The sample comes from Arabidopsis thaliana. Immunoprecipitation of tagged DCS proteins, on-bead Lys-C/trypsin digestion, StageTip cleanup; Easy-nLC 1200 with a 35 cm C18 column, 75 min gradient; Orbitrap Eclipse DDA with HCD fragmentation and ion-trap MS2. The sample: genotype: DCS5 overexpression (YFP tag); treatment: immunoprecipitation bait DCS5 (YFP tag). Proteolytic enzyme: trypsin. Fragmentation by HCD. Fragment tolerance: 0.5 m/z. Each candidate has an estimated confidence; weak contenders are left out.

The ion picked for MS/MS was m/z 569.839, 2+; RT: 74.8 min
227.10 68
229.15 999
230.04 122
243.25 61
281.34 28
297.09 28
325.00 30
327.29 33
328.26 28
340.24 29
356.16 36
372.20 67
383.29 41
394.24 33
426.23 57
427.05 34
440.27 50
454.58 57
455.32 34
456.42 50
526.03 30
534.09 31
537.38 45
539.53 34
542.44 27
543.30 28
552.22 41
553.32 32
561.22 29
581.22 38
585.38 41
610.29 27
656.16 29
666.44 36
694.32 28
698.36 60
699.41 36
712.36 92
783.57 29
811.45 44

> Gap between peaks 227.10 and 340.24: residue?
The match is leucine or isoleucine (L/I): gap 113.14, residue mass 113.08.

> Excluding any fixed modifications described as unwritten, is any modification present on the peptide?
No.

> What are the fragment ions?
{"y2 +PL": 229.15, "b2 +LI": 227.10, "b3 +I": 340.24, "b7": 712.36, "b8 +V": 811.45, "b7-H2O": 694.32}

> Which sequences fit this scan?
#1 LIIEEGGVVPL, 99%

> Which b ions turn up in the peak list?
b2, b3, b7 and b8.

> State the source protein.
Armadillo repeat only 2 (ARO2, Q9FKW5), residues 184 to 194 (other genes whose proteins hold it: 2).

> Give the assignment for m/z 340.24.
m/z 340.24 is b3: the first 3 residues (LII), charge 1+.